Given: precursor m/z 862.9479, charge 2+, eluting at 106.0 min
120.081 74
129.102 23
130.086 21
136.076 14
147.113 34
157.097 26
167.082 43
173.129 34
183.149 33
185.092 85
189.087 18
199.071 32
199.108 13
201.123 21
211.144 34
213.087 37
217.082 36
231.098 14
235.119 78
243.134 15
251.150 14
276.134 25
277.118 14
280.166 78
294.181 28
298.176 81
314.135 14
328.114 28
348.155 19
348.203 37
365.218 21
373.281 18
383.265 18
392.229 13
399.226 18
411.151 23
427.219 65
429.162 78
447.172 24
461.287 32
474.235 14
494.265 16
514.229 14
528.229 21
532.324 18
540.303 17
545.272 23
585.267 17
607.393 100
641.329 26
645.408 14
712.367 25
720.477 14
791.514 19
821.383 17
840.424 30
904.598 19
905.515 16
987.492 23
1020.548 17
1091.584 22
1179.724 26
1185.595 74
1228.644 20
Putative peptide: IPSIEPTFGAAFEAFK (0.99)
Calculated monoisotopic mass: 1723.8821 Da | Precursor error: -0.5 ppm | Bond coverage: 11 of 15 | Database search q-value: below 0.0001 | Observed mass: 1723.881 Da | Residues whose order the peaks leave open: I1-P2, I4-E5, P6-T7, G9-A10
Identified fragments: 120.08 immonium F | 129.10 y1-H2O | 130.09 y1-NH3 | 147.11 y1 | 183.15 a2 | 211.14 b2 | 276.13 internal-FGA | 280.17 b3-H2O | 294.18 y2 | 298.18 b3 | 348.16 internal-AFE | 365.22 y3 | 427.22 internal-PSIE | 474.24 internal-PTFGA | 494.27 y4 | 540.30 b5 | 545.27 internal-PTFGAA | 641.33 y5 | 712.37 y6 | 840.42 y8 | 987.49 y9 | 1185.60 y11

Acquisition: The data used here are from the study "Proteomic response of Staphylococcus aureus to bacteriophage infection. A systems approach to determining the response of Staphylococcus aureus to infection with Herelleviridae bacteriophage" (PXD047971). Derived from Staphylococcus aureus. Recorded for this sample: strain: SA191REV (sequence type 239); material: cells; medium: LB. Enzyme used for proteolysis: trypsin. Spectra from Q Exactive HF.